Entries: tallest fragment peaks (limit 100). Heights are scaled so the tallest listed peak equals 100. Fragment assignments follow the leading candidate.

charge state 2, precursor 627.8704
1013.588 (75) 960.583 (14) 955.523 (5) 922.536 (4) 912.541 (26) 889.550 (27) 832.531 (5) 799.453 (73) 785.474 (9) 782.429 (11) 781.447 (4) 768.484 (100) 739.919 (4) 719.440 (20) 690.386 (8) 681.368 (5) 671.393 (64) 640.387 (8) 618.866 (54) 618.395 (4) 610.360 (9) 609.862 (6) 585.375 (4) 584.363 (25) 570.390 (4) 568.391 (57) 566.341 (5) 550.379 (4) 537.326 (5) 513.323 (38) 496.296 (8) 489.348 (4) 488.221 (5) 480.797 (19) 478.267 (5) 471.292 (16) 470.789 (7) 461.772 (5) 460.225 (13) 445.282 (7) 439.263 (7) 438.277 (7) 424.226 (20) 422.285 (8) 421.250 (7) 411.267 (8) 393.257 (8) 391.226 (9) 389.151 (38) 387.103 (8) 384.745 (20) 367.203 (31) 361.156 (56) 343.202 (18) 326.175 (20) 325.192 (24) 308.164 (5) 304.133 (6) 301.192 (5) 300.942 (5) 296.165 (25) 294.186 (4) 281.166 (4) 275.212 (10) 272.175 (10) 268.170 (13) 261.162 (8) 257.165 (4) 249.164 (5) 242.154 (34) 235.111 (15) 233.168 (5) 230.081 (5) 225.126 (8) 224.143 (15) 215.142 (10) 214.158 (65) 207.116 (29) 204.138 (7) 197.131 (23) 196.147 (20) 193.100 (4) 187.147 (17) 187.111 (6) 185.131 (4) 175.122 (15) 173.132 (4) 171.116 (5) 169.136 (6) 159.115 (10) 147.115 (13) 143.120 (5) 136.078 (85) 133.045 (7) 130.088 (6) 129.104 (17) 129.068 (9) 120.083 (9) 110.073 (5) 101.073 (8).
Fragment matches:
- a1, 101.073
- y1, 175.122
- a2, 214.158
- b2-H2O, 224.143
- b2-NH3, 225.126
- b2, 242.154
- b3-H2O, 325.192
- b3-NH3, 326.175
- b3, 343.202
- y7-H2O++, 391.226
- b4-H2O, 438.277
- b4-NH3, 439.263
- y4-NH3, 496.296
- y4, 513.323
- b5-H2O, 566.341
- y5, 584.363
- p-H2O++, 618.866
- y6, 671.393
- y7-H2O, 781.447
- y7-NH3, 782.429
- y7, 799.453
- y8, 912.541
- y9, 1013.588
Top candidate: QITIQSAPQIR
Estimated confidence: 99%
Molecular formula: C54H95N17O17
Theoretical neutral mass: 1253.7092 Da
Error: +13.6 ppm
Backbone bonds with an ion: 7 of 10
Protein: Toxic anion resistance protein (yaaN, A0A1D2LUV1)
Location: 249-259
Taxon: Brochothrix thermosphacta
Precursor neutral mass: 1253.726 Da
Residues whose order the peaks leave open: Q1-I2, P8-I10

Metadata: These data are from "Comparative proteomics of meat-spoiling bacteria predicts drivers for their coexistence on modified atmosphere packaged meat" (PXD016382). Sample details: material: bacterial cells; medium: meat simulation medium; time: exponential growth phase. Proteolysis was carried out with trypsin. Data were collected with HCD fragmentation on Q Exactive HF-X.